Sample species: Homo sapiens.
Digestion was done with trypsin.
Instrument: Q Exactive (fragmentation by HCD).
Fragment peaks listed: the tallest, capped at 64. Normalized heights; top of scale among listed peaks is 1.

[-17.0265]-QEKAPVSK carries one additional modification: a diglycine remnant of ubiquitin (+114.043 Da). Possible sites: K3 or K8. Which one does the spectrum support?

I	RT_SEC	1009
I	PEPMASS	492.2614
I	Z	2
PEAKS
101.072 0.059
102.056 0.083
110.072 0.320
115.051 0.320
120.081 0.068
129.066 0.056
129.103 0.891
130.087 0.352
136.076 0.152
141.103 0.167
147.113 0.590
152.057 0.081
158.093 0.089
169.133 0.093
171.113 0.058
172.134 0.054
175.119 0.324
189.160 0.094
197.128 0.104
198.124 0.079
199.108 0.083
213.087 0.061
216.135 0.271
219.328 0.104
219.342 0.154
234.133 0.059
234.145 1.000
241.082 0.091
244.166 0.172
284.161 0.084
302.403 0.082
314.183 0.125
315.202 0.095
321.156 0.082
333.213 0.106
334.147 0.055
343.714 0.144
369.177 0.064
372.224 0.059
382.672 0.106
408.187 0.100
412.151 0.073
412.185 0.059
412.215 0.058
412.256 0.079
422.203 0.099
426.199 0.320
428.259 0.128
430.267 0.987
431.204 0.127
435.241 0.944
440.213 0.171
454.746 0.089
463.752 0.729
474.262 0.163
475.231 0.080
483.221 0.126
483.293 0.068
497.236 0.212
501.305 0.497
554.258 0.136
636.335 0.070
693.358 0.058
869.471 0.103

It is K3, and not K8, that fits y1 at 147.113, y2 at 234.145 and y4 at 430.267. With the modification at K3, the peptide reads [-17.0265]-QEK[+114.0429]APVSK.

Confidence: 0.99
Annotation:
* 147.113 = y1 +K
* 234.145 = y2 +S
* 333.213 = y3 +V
* 430.267 = y4 +P
* 501.305 = y5 +A
* 372.224 = y6^2+ +K[+114.0429]
* 241.082 = b2 +[-17.0265]-QE
* 483.221 = b3 +K[+114.0429]
* 554.258 = b4 +A
* 129.103 = y1-18
* 130.087 = y1-17
* 216.135 = y2-18
* 315.202 = y3-18
* 412.256 = y4-18
* 483.293 = y5-18
* 213.087 = a2
* 284.161 = int PVS
* 101.072 = imm(Q)
* 102.056 = imm(E)